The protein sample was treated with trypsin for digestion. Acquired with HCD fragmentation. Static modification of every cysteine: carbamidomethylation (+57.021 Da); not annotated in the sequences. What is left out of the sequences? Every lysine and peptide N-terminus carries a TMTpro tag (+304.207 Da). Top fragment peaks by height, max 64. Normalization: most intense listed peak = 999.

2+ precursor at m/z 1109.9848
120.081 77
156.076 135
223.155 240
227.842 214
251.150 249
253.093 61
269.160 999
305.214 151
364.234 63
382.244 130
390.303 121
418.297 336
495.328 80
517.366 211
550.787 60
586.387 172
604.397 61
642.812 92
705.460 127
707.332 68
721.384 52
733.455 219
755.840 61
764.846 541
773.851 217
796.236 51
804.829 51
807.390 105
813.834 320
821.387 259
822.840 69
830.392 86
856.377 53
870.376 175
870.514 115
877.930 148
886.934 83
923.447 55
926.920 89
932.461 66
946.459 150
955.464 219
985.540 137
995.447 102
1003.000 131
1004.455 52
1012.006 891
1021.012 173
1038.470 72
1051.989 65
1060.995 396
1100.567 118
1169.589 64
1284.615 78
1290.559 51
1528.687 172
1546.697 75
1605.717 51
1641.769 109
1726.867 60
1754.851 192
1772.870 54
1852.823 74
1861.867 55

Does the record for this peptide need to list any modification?
Yes. On the peptide: phosphorylation on S3 and phosphorylation on S8.

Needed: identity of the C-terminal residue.
Leucine or isoleucine (L/I).

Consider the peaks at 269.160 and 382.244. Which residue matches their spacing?
The gap amounts to 113.084; the matching residue is leucine or isoleucine (L/I) at residue mass 113.084.

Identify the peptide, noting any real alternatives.
LVS[Phospho]FHDDS[Phospho]DEDLLHI, very strong

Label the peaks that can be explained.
{"imm F": 120.081, "y2-H2O+": 251.150, "internal-HD": 253.093, "y2+": 269.160, "cleaved tag": 305.214, "y3-H2O+": 364.234, "y3+": 382.244, "a1+": 390.303, "b1+": 418.297, "y4+": 495.328, "b2+": 517.366, "b7-H3PO4++": 550.787, "b3-H3PO4+": 586.387, "y6-H2O+": 721.384, "b4-H3PO4+": 733.455, "b11-H3PO4++": 813.834, "b12-H3PO4++": 870.376, "b5-H3PO4+": 870.514, "y8-H3PO4+": 923.447, "b13-H3PO4++": 926.920, "b6-H3PO4+": 985.540, "b14-H3PO4++": 995.447, "y9-H3PO4+": 1038.470, "precursor-H3PO4++": 1060.995, "b7-H3PO4+": 1100.567, "y11-H3PO4+": 1290.559, "b13-H3PO4+": 1852.823}

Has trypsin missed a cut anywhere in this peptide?
There are none.

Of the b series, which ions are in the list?
b1 and b2.

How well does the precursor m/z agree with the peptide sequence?
Error -0.3 ppm vs. calculated m/z 1109.9851.

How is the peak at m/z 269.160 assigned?
The annotation at m/z 269.160 is y2+, which stands for the last 2 residues (HI), charge 1+.